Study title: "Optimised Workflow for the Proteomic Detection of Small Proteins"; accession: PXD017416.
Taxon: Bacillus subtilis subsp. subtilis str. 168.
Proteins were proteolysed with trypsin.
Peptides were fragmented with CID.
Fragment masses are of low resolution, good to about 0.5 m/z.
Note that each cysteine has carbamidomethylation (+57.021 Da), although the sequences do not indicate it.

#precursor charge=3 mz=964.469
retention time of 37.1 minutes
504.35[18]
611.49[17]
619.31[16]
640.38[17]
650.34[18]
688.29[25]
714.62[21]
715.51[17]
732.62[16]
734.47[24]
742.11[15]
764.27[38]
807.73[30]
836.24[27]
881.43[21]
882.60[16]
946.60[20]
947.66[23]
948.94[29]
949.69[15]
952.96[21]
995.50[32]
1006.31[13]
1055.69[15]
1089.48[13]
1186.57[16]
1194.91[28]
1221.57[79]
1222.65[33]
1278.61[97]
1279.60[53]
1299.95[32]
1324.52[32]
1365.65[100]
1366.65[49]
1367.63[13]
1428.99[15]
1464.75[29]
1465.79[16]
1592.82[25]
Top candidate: MITKDVKEQLIQVSGPENFDDSNAGR
Reliability: 0.99
Mods: none
Chemical formula: C122H199N35O44S
Monoisotopic mass: 2890.4131 Da
Bonds covered: 11 of 25
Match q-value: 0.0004
Protein: Glycolate oxidase subunit GlcD (glcD, P94535)
Observed mass: 2890.385 Da
Peaks accounted for:
- y13, 1365.65
- y12, 1278.61
- y11, 1221.57
- y12 isotope, 1279.60
- y13 isotope, 1366.65
- b13^2+, 764.27
- y11 isotope, 1222.65
- b11, 1299.95
- y9, 995.50
- y24^2+, 1324.52
- b14^2+, 807.73
- b17^2+, 948.94
- y14, 1464.75
- b21^2+, 1194.91
- b15^2+, 836.24
- y15, 1592.82
- y7, 734.47
- y8, 881.43
- b12^2+, 714.62
- y5, 504.35
- b11^2+, 650.34
- y11^2+, 611.49
- y14 isotope, 1465.79
- y6, 619.31
- b9-H2O, 1055.69
- b18^2+, 1006.31